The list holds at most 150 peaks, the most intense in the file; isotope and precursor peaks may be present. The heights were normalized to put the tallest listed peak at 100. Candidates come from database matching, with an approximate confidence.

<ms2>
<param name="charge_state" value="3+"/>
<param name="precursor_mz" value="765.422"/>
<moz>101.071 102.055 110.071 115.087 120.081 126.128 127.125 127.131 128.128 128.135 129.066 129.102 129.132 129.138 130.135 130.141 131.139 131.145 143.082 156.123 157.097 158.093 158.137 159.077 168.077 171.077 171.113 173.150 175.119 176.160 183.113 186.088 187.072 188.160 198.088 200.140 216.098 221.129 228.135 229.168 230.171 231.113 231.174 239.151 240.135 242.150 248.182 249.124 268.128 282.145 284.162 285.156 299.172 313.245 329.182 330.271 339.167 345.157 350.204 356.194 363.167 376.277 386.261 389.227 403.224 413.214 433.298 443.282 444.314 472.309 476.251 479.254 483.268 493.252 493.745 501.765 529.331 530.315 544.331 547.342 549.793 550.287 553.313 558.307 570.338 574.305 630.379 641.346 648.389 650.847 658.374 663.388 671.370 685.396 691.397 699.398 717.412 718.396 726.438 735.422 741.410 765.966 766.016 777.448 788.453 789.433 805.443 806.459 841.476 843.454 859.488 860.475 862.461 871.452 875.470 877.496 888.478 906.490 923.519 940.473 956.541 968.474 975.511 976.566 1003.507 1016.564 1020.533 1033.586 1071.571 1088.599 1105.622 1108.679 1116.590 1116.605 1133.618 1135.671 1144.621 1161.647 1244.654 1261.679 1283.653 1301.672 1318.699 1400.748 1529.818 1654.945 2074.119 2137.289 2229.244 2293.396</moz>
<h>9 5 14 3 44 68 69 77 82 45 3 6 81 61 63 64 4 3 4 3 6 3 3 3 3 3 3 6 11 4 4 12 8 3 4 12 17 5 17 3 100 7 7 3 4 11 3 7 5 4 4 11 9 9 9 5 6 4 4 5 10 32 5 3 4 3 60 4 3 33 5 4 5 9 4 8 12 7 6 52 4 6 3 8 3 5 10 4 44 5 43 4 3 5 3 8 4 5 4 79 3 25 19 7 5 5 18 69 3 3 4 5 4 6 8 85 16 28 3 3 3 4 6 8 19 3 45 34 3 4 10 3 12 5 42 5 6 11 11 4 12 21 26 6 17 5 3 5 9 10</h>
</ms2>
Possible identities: {"NK(+229.16)GEFTNLQGVAASTNGK(+229.16)": "99%"}
PTMs: a TMT 6/10/11-plex tag on K2 and a TMT 6/10/11-plex tag on K18
Intensity explained: 84%
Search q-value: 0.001
Source protein: Tripartite motif-containing protein 2 (TRIM2, Q9C040)
Protein positions: 482-499
Organism: Homo sapiens
Observed mass: 2293.244 Da
Labelled peaks:
101.07	imm(Q)
102.06	imm(E)
115.09	AA-CO internal
120.08	imm(F)
126.13	reporter
127.13	reporter
127.13	reporter
128.13	reporter
128.14	reporter
129.10	GV-CO internal
129.13	reporter
129.14	reporter
130.14	reporter
130.14	reporter
131.14	reporter
131.15	reporter
143.08	AA internal
157.10	GV internal
158.09	QG-CO internal
159.08	AS internal
171.11	VA internal
186.09	QG internal
187.07	GE internal
198.09	TN-H2O internal
200.14	NL-CO internal
216.10	TN internal
221.13	FT-CO internal
228.14	NL internal
230.17	intact tag
231.11	FT-H2O internal
231.17	intact tag isotope
242.15	LQ internal
249.12	FT internal
285.16	QGV internal
299.17	LQG internal
329.18	TNL internal
345.16	FTN-H2O internal
356.19	NLQ internal
363.17	FTN internal
376.28	y1
403.22	b5^2
413.21	NLQG internal
433.30	y2
444.31	a2
472.31	b2
476.25	FTNL internal
501.77	b7-H2O^2
529.33	b3
530.32	y3-NH3
544.33	K(+229.16)GE internal
547.34	y3
558.31	b8-H2O^2
630.38	y4-H2O
641.35	b4-NH3
648.39	y4
650.85	b10-H2O^2
658.37	b4
691.40	K(+229.16)GEF internal
717.41	y5-H2O
718.40	y5-NH3
735.42	y5
777.45	a5
788.45	y6-H2O
789.43	y6-NH3
805.44	b5
806.46	y6
859.49	y7-H2O
860.48	y7-NH3
877.50	y7
888.48	b6-H2O
906.49	b6
976.57	y8
1003.51	b7-NH3
1016.56	y9-NH3
1020.53	b7
1033.59	y9
1105.62	a8
1116.59	b8-NH3
1133.62	b8
1144.62	y10-NH3
1161.65	y10
1244.65	b9-NH3
1261.68	b9
1301.67	b10-NH3
1318.70	b10
1400.75	b11-NH3

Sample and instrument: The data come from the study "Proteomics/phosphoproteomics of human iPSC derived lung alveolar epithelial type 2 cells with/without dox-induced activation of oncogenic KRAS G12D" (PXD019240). Species sampled: Homo sapiens. Experimental condition: strain: iPSC line with NKX2-1 GFP and SFTPC tdTomato reporters; material: iPSC-derived alveolar epithelial type 2 cells; genotype: doxycycline-inducible KRAS G12D in AAVS1; extract: whole proteome; tmt mix: doxycycline vs vehicle. The digestion used trypsin. Spectra from Q Exactive HF-X. Peaks come from MaxQuant's processed lists, in which most multiply charged fragments are given as 1+.